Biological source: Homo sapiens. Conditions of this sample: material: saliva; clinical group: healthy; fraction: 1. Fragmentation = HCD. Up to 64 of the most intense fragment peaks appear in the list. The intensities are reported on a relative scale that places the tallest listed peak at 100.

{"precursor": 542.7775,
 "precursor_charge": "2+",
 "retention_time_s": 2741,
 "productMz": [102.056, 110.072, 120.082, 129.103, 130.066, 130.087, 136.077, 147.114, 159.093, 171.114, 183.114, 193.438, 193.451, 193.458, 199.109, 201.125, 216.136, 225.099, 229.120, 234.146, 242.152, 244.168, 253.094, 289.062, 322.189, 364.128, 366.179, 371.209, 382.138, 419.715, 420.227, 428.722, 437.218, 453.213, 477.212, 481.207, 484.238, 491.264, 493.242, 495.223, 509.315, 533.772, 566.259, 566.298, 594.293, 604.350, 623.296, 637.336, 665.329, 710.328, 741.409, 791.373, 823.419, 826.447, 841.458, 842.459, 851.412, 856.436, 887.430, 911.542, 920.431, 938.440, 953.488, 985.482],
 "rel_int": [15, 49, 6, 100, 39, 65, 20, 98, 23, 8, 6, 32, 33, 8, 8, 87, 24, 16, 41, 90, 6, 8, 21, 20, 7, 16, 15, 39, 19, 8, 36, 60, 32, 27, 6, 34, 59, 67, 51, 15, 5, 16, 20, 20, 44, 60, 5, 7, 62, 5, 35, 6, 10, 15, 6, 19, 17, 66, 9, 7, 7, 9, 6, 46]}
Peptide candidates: {"VEDHLAWSK": "99%"}
Formula: C49H73N13O15; Monoisotopic mass: 1083.5349 Da; Mass error: +5.1 ppm; Intensity explained: 83%; Bond coverage: 8 of 8; Protein: Peroxiredoxin-6 (PRDX6, P30041); Position in protein: 76-84; Taxon: Homo sapiens; Precursor neutral mass: 1083.540 Da; Order not fixed by the main ion series: none
Ion assignments: {"y(1)": 147.11, "y(2)": 234.15, "y(3)": 420.23, "y(4)": 491.26, "y(5)": 604.35, "y(6)": 741.41, "y(6) 2+": 371.21, "y(7)": 856.44, "y(7) 2+": 428.72, "y(8)": 985.48, "y(8) 2+": 493.24, "b(2)": 229.12, "b(4)": 481.21, "b(5)": 594.29, "b(6)": 665.33, "b(7)": 851.41, "b(8)": 938.44, "y(1)-H2O": 129.10, "y(1)-NH3": 130.09, "y(2)-H2O": 216.14, "y(7)-H2O 2+": 419.72, "y(8)-H2O 2+": 484.24, "b(8)-H2O": 920.43, "a(2)": 201.13, "a(4)": 453.21, "a(5)": 566.30, "a(6)": 637.34, "a(7)": 823.42, "precursor-H2O 2+": 533.77, "int(DH-CO)": 225.10, "int(DH)": 253.09, "int(HLA)": 322.19, "int(EDH-H2O)": 364.13, "int(DHL)": 366.18, "int(EDH)": 382.14, "int(DHLA)": 437.22, "int(EDHL)": 495.22, "imm. E": 102.06, "imm. H": 110.07, "imm. W": 159.09}